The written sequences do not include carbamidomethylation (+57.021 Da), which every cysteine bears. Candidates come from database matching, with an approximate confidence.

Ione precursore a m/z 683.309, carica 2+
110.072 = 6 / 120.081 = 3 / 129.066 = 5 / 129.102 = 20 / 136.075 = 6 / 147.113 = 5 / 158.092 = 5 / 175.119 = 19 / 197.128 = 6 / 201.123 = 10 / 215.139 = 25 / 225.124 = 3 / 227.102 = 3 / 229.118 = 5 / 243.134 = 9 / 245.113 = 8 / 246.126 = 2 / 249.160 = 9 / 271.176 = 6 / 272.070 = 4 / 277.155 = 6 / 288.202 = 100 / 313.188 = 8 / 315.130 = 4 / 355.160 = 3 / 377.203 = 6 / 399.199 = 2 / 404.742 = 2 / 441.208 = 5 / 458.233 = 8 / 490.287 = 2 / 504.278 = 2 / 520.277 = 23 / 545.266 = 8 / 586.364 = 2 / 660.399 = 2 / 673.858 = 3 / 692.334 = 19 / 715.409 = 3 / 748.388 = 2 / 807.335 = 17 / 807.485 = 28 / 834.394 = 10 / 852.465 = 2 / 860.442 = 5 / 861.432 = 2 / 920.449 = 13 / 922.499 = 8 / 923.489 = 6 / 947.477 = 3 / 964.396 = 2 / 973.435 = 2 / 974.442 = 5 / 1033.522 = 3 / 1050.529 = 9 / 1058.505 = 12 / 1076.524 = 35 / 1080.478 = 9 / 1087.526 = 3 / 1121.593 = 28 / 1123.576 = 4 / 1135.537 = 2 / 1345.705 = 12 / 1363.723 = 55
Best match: GVECIDFSPGER
Match confidence: 99%
Modifications: only the fixed ones
Monoisotopic mass: 1364.6031 Da
Intensity explained: 17%
Backbone bonds with an ion: 6 of 11
Observed mass: 1364.603 Da
Order not fixed by the main ion series: G1-E3, I5-D6, P9-E11
Peaks accounted for: 175.119: y1, 458.233: y4, 545.266: y5, 692.334: y6, 920.449: y8, 1080.478: y9, 158.092: y1-17, 441.208: y4-17, 129.102: a2, 120.081: imm F

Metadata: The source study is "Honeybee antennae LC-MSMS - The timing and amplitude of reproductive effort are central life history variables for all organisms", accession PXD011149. Biological source: Apis mellifera. Proteins were subjected to digestion with trypsin. The mass spectrometer used for acquisition was Q Exactive.